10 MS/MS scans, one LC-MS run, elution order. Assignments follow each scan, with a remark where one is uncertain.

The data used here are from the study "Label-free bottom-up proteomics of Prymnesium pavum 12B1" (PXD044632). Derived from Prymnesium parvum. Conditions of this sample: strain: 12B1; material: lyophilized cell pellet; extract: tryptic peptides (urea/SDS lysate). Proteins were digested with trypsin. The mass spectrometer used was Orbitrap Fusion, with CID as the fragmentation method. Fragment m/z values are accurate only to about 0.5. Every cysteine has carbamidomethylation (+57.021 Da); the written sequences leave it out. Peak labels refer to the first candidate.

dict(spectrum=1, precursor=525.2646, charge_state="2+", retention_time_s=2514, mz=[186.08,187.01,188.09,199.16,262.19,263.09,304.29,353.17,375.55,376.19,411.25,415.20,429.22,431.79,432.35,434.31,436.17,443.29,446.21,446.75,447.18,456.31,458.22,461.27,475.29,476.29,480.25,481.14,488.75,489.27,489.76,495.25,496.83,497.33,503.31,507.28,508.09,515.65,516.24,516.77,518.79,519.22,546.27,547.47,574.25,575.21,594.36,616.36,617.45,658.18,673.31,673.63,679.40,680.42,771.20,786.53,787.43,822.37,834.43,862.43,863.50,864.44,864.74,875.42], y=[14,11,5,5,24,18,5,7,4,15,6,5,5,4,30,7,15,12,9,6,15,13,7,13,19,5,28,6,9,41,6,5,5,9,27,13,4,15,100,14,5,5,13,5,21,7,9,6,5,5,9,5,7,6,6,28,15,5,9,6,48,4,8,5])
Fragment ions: y4 = 446.21; y5 = 503.31; y6 = 574.25; y7 = 673.31; y8 = 786.53; b2 = 263.09; b3 = 376.19; b4 = 475.29; b5 = 546.27; y4-NH3 = 429.22; a4 = 447.18; parent-H2O^2+ = 516.24; b4 M+1 = 476.29; b5 M+1 = 547.47; y6 M+1 = 575.21; y8 M+1 = 787.43
Top candidate: MMLVAGNANK selected as M+1
Match probability: 98%
Organism: Prymnesium parvum
Neutral mass: 1048.515 Da (M+1 peak)

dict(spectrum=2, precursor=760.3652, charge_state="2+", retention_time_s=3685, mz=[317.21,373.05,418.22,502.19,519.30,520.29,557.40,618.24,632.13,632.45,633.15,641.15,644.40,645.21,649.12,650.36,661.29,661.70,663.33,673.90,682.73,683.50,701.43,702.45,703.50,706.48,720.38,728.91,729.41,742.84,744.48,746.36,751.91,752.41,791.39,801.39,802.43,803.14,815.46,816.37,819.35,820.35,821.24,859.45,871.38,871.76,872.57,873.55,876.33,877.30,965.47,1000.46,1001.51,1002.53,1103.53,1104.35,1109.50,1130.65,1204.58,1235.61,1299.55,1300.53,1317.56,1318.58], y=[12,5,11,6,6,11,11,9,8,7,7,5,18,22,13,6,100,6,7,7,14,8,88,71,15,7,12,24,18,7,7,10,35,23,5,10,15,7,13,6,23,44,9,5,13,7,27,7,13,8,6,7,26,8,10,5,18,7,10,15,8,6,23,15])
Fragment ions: y3 = 317.21; y4 = 418.22; y6 = 644.40; y7 = 701.43; y9 = 871.38; y10 = 1000.46; b4 = 373.05; b5 = 520.29; b6 = 649.12; b8 = 819.35; b9 = 876.33; y11-NH3 = 1130.65; b5-H2O = 502.19; b8-H2O = 801.39; a8 = 791.39; b9 M+1 = 877.30
Top candidate: GVESM(ox)EGLGPETLGK
Match probability: 99%
Precursor error: -5.1 ppm
Organism: Prymnesium parvum
Neutral mass: 1518.716 Da

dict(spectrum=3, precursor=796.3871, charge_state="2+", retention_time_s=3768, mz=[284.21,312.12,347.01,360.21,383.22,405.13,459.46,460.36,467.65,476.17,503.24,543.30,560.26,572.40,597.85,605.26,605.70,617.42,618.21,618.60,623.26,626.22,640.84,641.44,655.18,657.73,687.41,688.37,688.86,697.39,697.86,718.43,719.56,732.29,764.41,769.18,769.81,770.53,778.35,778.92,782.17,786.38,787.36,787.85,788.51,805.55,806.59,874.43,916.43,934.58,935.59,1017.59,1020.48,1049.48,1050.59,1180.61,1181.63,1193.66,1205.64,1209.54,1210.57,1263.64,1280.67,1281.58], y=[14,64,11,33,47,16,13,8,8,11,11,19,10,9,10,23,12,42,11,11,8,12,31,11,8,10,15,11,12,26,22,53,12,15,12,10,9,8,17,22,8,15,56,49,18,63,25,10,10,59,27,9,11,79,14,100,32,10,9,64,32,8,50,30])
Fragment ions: y3 = 360.21; y4 = 459.46; y5 = 560.26; y6 = 617.42; y7 = 718.43; y8 = 805.55; y9 = 934.58; y9^2+ = 467.65; y10 = 1049.48; y11 = 1209.54; y11^2+ = 605.26; y12 = 1280.67; y12^2+ = 640.84; y13^2+ = 697.39; b3 = 312.12; b4 = 383.22; b5 = 543.30; b8 = 874.43; a3 = 284.21; parent-H2O^2+ = 787.85; y7 M+1 = 719.56; y8 M+1 = 806.59; y9 M+1 = 935.59; y10 M+1 = 1050.59; y11 M+1 = 1210.57; y12 M+1 = 1281.58
Top candidate: (fo)-GLLACDESTGTVGKR
Match probability: 90%
Precursor error: -4.7 ppm
Organism: Prymnesium parvum
Neutral mass: 1590.760 Da

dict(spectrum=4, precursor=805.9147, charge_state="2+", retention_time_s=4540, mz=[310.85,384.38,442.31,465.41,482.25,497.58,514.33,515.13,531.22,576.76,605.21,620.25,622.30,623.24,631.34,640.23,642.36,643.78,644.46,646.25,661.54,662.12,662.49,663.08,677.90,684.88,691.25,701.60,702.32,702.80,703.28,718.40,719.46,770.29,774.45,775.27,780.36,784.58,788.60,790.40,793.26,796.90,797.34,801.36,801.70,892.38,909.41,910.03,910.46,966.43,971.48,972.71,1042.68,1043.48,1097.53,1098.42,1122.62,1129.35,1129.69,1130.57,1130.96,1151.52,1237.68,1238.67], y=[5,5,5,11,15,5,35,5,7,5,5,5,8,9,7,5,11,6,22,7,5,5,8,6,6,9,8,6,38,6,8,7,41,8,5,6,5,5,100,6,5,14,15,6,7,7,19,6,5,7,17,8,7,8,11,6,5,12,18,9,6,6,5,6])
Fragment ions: y5 = 514.33; y7 = 702.32; y8 = 801.36; y10 = 971.48; y11 = 1042.68; y12 = 1129.69; b5 = 482.25; b7 = 640.23; b10 = 909.41; b11 = 966.43; b12 = 1097.53; b7-H2O = 622.30; b7-NH3 = 623.24; b10-NH3 = 892.38; parent-H2O^2+ = 796.90; b12 M+1 = 1098.42; y12 M+1 = 1130.57
Top candidate: PGNNVSAGLVGMPNVGK
Match probability: 90%
Precursor error: -6.1 ppm
Organism: Prymnesium parvum
Neutral mass: 1609.815 Da

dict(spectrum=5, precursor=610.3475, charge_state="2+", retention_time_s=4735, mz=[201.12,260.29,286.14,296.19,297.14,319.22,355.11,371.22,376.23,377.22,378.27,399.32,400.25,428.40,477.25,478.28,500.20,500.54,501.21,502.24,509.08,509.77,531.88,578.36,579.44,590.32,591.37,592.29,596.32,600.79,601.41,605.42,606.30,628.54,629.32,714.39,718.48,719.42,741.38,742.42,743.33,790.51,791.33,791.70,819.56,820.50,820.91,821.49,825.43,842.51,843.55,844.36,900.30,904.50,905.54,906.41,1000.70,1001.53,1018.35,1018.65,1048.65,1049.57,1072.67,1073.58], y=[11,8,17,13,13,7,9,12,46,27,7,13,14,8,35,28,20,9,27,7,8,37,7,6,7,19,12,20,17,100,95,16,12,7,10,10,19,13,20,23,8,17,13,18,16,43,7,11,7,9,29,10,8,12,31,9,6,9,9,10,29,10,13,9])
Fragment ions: y3 = 319.22; y4 = 376.23; y5 = 477.25; y6 = 590.32; y7 = 719.42; y8 = 820.50; y10 = 1048.65; b3 = 286.14; b4 = 399.32; b5 = 500.20; b6 = 629.32; b7 = 742.42; b8 = 843.55; b10 = 1001.53; b11 = 1072.67; y2-NH3 = 201.12; b8-H2O = 825.43; a4 = 371.22; a7 = 714.39; parent-H2O^2+ = 600.79; b7 M+1 = 743.33; b8 M+1 = 844.36; y10 M+1 = 1049.57; b11 M+1 = 1073.58
Top candidate: GIDLTQ(deam)ITGTAK selected as M+1
Match probability: 70%
Competing matches: GIDLTQITGTAK selected as M+2 [15%]
Organism: Prymnesium parvum
Neutral mass: 1218.680 Da (M+1 peak)

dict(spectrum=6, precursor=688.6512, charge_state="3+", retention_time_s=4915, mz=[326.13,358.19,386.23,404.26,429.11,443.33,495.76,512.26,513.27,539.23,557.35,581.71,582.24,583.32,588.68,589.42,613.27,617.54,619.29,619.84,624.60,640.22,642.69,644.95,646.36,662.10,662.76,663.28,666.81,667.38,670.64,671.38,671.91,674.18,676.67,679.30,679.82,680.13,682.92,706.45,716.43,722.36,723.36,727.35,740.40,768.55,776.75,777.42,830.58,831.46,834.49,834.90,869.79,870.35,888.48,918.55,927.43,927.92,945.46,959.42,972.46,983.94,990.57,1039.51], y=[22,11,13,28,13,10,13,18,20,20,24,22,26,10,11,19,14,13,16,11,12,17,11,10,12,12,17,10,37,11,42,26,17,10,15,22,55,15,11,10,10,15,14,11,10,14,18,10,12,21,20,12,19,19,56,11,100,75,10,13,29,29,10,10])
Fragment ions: y3 = 404.26; y5 = 619.29; y7 = 831.46; y8 = 888.48; y9^2+ = 513.27; y12^2+ = 727.35; y14^2+ = 834.49; y16^2+ = 927.43; y17^2+ = 983.94; b3 = 326.13; b5 = 512.26; b7 = 740.40; b9 = 1039.51; b11^2+ = 617.54; b17^2+ = 959.42; y3-H2O = 386.23; b7-H2O = 722.36
Top candidate: PLDADVELWHGPDNTPCK
Match probability: 99%
Precursor error: -4.9 ppm
Neutral mass: 2062.932 Da

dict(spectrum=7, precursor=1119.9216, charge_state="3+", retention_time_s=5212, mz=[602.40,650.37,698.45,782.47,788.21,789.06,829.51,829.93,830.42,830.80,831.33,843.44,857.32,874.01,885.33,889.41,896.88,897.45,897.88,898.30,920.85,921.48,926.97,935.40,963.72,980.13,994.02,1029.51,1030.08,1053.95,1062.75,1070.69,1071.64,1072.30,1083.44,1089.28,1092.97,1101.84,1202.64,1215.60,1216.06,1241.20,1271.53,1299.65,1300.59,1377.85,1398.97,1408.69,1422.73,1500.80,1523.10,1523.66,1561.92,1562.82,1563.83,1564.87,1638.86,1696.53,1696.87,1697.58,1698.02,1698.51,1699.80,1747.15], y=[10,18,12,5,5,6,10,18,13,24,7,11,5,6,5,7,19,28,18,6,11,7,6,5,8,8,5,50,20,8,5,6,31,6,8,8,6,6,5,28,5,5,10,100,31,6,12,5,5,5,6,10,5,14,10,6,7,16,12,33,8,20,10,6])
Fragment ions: y5 = 602.40; y11 = 1202.64; y12 = 1299.65; y12^2+ = 650.37; y13 = 1398.97; y15^2+ = 829.93; y19^2+ = 1071.64; y27^2+ = 1523.66; b9 = 963.72; b11 = 1215.60; b17^2+ = 980.13; b18^2+ = 1029.51; b23^2+ = 1271.53; b13-H2O = 1422.73; b16-H2O^2+ = 897.45; y12 M+1 = 1300.59
Top candidate: TPLPDQVVIHDPKEELFVPPTTSVDPTKEK selected as M+1
Match probability: 90%
Organism: Prymnesium parvum
Neutral mass: 3356.743 Da (M+1 peak)

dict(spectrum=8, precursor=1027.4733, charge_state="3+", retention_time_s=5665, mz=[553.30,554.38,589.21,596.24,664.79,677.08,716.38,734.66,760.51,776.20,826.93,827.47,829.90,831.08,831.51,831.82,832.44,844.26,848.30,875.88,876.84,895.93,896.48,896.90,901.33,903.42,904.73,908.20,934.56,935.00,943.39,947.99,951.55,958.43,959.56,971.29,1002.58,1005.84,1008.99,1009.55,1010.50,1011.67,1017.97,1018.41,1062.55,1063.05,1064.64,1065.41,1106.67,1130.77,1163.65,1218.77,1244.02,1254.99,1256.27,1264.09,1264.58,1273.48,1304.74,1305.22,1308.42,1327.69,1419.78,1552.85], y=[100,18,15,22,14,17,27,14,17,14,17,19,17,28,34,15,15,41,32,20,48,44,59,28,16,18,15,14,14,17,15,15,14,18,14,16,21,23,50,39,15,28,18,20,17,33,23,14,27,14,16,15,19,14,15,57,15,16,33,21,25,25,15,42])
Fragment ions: y5 = 553.30; y6 = 716.38; y7 = 844.26; y8 = 901.33; y9 = 1002.58; y15^2+ = 876.84; y20^2+ = 1163.65; y22^2+ = 1256.27; y23^2+ = 1304.74; b12 = 1327.69; b22^2+ = 1264.09; y7-NH3 = 827.47; y5 M+1 = 554.38
Top candidate: WVADPANKVCDAPGSWYCTGQYPPALR selected as M+1
Match probability: 90%
Organism: Prymnesium parvum
Neutral mass: 3079.398 Da (M+1 peak)

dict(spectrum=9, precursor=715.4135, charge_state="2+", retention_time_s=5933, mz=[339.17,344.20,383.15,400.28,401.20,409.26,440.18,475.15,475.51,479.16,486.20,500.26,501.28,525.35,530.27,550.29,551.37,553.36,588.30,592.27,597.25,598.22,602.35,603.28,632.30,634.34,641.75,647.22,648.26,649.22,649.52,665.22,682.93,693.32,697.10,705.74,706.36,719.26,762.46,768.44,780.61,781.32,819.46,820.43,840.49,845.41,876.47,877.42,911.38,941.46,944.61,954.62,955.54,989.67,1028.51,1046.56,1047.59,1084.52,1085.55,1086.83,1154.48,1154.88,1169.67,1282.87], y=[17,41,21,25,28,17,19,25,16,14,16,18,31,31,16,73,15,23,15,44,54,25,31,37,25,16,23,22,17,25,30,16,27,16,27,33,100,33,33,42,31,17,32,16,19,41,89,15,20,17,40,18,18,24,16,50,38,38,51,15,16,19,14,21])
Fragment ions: y5 = 592.27; y6 = 649.22; y7 = 762.46; y8 = 819.46; y9 = 876.47; y10 = 989.67; y11 = 1046.56; b4 = 383.15; b5 = 440.18; b6 = 553.36; b9 = 780.61; b13 = 1169.67; b14 = 1282.87; y6-NH3 = 632.30; a6 = 525.35; parent-H2O^2+ = 705.74; y8 M+1 = 820.43; y9 M+1 = 877.42; y11 M+1 = 1047.59
Top candidate: VGILGLGGLGNM(ox)ALK selected as M+1
Match probability: 99%
Organism: Prymnesium parvum
Neutral mass: 1428.812 Da (M+1 peak)

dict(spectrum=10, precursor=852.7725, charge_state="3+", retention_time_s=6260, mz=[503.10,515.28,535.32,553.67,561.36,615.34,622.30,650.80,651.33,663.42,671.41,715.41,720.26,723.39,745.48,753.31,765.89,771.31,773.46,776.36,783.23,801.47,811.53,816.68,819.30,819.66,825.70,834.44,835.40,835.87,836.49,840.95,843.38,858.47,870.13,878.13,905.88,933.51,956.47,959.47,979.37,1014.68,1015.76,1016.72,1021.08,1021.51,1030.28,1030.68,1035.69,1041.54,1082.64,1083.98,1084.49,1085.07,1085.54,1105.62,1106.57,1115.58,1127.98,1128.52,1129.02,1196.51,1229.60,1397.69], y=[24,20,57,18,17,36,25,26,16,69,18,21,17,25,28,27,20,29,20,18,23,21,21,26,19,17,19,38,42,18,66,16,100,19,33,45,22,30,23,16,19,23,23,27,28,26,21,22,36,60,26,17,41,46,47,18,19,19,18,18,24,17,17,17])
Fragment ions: y5 = 503.10; y9 = 933.51; y10 = 1030.68; y12 = 1229.60; y12^2+ = 615.34; y13^2+ = 650.80; y15^2+ = 771.31; y16^2+ = 835.40; y18^2+ = 956.47; y19^2+ = 1021.08; y20^2+ = 1085.54; y21^2+ = 1129.02; b5 = 515.28; b7 = 773.46; b13 = 1397.69; y8-H2O or a8 = 858.47
Top candidate: LDASQEELQQLAAKPGM(ox)LLAEGAR selected as M+1
Match probability: 95%
Competing matches: LDASQEELQQLAAKP(ox)GMLLAEGAR selected as M+1 [5%]
Organism: Prymnesium parvum
Neutral mass: 2555.296 Da (M+1 peak)